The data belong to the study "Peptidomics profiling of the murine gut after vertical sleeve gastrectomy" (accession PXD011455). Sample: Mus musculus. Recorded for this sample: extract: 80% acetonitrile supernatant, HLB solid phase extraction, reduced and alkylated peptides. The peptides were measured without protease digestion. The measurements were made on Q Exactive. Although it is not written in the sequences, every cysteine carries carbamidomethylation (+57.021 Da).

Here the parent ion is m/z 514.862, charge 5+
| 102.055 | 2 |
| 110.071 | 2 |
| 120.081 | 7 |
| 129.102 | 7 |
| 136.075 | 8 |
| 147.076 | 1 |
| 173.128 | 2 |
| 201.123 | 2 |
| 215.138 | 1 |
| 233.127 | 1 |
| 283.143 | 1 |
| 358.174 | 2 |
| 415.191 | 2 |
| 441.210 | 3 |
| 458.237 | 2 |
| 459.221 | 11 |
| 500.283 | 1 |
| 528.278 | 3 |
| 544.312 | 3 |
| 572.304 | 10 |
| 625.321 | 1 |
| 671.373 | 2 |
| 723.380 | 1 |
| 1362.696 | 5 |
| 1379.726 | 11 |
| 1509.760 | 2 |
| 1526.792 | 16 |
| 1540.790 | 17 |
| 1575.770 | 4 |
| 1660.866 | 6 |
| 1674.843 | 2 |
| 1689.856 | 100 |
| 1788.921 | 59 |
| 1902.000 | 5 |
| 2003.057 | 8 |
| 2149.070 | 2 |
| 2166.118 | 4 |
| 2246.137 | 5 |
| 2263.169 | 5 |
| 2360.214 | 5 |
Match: LLSHRNCLLPEDQLTICCKVT (uncertain)
Labelled peaks: 441.21 -> y(7)++, 1689.86 -> b(14), 102.06 -> y(1)-H2O, 201.12 -> y(2)-H2O, 110.07 -> Imm-H